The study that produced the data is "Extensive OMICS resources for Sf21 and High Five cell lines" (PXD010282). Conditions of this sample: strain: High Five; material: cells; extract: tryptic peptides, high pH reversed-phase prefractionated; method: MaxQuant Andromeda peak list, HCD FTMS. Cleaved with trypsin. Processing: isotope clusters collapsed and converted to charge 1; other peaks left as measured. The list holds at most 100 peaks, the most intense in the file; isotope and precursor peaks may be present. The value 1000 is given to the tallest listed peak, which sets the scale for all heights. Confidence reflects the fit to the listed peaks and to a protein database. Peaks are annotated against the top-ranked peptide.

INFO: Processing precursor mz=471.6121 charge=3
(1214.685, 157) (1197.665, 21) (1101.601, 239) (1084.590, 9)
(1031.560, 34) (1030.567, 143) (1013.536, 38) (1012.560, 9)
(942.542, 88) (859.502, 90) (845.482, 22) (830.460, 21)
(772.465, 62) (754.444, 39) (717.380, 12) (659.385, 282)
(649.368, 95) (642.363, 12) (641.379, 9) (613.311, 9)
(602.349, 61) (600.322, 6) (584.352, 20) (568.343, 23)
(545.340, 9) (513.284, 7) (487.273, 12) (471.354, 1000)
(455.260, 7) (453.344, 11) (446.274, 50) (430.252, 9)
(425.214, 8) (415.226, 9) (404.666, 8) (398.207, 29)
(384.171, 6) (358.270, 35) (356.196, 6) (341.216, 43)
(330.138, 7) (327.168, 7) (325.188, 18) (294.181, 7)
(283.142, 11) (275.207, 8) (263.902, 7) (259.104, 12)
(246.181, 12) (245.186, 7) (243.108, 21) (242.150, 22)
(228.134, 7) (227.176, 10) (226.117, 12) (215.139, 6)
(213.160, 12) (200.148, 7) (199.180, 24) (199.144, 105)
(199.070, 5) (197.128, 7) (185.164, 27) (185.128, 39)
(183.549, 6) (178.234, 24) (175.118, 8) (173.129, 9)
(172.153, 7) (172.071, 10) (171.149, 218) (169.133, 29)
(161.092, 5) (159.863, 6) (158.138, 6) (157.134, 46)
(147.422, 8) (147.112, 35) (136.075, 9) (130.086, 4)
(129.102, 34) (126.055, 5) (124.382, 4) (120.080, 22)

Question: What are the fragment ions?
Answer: 147.112 [y1]; 275.207 [y2]; 446.274 [y4]; 545.340 [y5]; 659.385 [y7]; 772.465 [y8]; 859.502 [y9]; 430.252 [y9 2+]; 487.273 [y10 2+]; 1030.567 [y11]; 1101.601 [y12]; 1214.685 [y13]; 199.144 [b2]; 754.444 [b8]; 129.102 [y1-H2O]; 130.086 [y1-NH3]; 642.363 [y7-NH3]; 1012.560 [y11-H2O]; 1013.536 [y11-NH3]; 1084.590 [y12-NH3]; 1197.665 [y13-NH3]; 171.149 [a2]; 157.134 [internal LA-CO]; 172.071 [internal GN]; 185.128 [internal LA]; 185.164 [internal VL-CO]; 213.160 [internal VL]; 228.134 [internal LGG]; 242.150 [internal LAG]; 243.108 [internal AGN]; 259.104 [internal GNS]; 330.138 [internal AGNS]; 341.216 [internal VLAG]; 356.196 [internal LAGN]; 158.138 [internal LA-CO M+1]; 172.153 [a2 M+1]; 200.148 [b2 M+1]

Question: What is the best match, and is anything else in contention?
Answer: VVLAGNSLGGVGNKK
Estimated probability: 99%